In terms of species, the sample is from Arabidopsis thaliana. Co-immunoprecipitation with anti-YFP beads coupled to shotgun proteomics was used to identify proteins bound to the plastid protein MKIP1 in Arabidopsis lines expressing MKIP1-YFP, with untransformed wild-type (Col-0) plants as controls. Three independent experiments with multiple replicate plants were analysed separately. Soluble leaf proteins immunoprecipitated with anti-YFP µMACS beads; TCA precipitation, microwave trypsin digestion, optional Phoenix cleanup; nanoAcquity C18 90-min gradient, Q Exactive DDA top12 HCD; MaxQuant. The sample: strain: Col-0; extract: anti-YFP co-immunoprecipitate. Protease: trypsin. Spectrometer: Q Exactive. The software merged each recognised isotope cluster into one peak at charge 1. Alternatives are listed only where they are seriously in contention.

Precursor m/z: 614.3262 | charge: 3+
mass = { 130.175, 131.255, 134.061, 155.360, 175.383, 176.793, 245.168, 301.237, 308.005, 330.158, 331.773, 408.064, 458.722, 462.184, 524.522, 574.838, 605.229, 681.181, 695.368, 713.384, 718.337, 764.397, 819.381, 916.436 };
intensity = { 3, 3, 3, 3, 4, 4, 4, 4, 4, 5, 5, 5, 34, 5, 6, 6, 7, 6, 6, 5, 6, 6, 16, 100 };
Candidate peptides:
#1 VADQVLSIVPTDEDAIR, probability 0.90
PTMs: none
Elemental formula: C79H133N21O29
Monoisotopic mass: 1839.9578 Da
Error: -0.6 ppm
Explained intensity: 67%
Bonds covered: 4 of 16
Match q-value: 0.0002
Measured neutral mass: 1839.957 Da
Annotation: 718.337 y6+ | 819.381 y7+ +T | 916.436 y8+ +P | 458.722 y8++ | 713.384 b7+ | 695.368 b7-H2O+